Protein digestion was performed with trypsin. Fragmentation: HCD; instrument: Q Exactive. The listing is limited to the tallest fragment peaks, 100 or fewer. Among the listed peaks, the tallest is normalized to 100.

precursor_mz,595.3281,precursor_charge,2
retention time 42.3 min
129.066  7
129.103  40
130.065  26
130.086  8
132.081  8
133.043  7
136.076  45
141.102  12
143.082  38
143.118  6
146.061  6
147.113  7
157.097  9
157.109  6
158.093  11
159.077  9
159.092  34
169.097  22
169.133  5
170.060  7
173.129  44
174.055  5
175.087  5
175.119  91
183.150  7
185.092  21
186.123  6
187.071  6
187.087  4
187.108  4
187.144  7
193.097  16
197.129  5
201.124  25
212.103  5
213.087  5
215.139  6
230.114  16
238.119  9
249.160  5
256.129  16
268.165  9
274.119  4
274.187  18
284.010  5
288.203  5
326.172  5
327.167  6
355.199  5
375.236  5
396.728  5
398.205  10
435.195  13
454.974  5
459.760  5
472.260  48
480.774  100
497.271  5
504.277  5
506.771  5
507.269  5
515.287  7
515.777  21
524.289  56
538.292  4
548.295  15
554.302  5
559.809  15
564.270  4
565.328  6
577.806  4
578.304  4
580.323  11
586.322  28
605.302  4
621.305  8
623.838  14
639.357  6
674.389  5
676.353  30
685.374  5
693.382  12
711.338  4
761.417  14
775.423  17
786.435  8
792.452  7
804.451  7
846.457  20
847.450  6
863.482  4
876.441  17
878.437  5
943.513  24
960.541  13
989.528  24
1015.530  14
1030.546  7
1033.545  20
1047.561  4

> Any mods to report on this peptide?
No, none.

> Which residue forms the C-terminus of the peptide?
Arginine, written R.

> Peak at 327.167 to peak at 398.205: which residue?
The gap equals 71.038 and corresponds to alanine (A), which has a residue mass of 71.037.

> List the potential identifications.
AASPAVQSFRR [99%]

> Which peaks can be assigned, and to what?
internal-PA-CO 141.10
b2 143.08
internal-SP-CO 157.10
y1-H2O 157.11
y1-NH3 158.09
internal-AS 159.08
internal-PA 169.10
y1 175.12
internal-SP 185.09
b3-H2O 212.10
b3 230.11
internal-ASP-H2O 238.12
internal-ASP 256.13
internal-PAV 268.17
b4 327.17
internal-SPAV 355.20
y6²⁺ 396.73
b5 398.21
y8-NH3²⁺ 472.26
y8²⁺ 480.77
b6 497.27
y9-H2O²⁺ 515.29
y9-NH3²⁺ 515.78
y9²⁺ 524.29
y4-NH3 548.30
y10²⁺ 559.81
y4 565.33
precursor-H2O²⁺ 586.32
y5-NH3 676.35
y5 693.38
y6-NH3 775.42
y6 792.45
y7-NH3 846.46
y7 863.48
y8-NH3 943.51
y8 960.54
b10 1015.53
y9-NH3 1030.55
y9 1047.56

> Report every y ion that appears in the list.
y1, y4, y5, y6, y7, y8, y9 and y10.

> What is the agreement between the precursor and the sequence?
Since the calculated m/z is 595.3255, the error works out to +4.4 ppm.